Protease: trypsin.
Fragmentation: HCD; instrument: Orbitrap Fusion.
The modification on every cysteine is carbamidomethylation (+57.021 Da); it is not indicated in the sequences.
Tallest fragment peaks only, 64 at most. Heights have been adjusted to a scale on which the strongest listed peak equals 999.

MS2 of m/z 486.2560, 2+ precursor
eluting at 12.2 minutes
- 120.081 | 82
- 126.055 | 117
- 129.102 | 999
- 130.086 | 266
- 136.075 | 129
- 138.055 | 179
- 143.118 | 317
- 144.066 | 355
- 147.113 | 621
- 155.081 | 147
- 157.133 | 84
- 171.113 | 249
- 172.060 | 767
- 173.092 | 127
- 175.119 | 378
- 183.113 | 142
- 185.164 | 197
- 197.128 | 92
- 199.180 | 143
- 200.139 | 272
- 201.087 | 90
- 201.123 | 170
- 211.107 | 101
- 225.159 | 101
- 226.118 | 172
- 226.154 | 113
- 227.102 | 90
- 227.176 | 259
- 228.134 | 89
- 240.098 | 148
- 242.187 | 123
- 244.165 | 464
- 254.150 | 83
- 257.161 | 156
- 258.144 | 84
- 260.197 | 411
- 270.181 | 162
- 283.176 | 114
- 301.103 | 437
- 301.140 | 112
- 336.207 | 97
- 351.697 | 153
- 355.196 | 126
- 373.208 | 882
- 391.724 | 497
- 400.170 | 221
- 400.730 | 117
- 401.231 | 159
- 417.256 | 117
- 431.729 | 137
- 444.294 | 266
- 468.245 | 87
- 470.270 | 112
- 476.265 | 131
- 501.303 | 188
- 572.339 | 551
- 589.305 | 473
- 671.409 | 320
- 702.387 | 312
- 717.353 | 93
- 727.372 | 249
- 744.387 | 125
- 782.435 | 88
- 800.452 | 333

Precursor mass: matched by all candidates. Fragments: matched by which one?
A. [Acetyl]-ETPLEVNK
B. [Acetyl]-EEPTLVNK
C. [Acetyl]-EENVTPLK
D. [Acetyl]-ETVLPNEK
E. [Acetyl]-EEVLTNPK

Best fit: E
b and y ions that find a matching peak: 4 for A, 7 for B, 8 for C, 4 for D and 10 for E.

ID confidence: confident
Ion assignments:
y1-H2O+: 129.10
y1-NH3+: 130.09
a1+: 144.07
y1+: 147.11
b1+: 172.06
y2-H2O+: 226.15
y2+: 244.17
b2+: 301.10
y6++: 336.21
y7-H2O++: 391.72
b3+: 400.17
y7++: 400.73
y5+: 572.34
y6+: 671.41
y7-H2O+: 782.44
y7+: 800.45